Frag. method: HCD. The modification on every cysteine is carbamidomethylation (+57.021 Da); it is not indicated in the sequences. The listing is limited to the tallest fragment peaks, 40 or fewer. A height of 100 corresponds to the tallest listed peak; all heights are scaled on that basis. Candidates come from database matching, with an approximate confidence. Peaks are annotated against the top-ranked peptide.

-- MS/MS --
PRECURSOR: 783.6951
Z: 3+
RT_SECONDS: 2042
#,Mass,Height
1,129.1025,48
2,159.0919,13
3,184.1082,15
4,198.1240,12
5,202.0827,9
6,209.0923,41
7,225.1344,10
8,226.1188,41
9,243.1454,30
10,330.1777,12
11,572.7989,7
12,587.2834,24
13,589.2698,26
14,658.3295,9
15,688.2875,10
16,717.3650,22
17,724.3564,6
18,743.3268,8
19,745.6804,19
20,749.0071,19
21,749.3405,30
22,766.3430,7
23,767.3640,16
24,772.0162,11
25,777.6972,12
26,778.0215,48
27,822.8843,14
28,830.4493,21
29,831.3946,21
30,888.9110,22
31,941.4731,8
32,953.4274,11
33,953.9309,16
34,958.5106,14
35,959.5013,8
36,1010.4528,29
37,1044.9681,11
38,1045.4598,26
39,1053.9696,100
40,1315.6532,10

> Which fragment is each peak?
159.0919 immonium W, 202.0827 internal SN, 225.1344 b2-H2O, 226.1188 b2-NH3, 243.1454 b2, 330.1777 b3, 572.7989 y9++, 589.2698 y5, 658.3295 y11++, 688.2875 b6, 717.3650 y6, 745.6804 y19+++, 767.3640 y13++, 777.6972 precursor-H2O+++, 778.0215 precursor-NH3+++, 822.8843 y14-NH3++, 830.4493 y7, 831.3946 y14++, 888.9110 y15++, 941.4731 y8-NH3, 953.4274 y16++, 953.9309 y16++ isotope, 958.5106 y8, 1010.4528 y17++, 1044.9681 y18-H2O++, 1045.4598 y18-NH3++, 1053.9696 y18++, 1315.6532 y11

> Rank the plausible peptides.
NKSNEDQSMGNWQIKRQNGD, 99%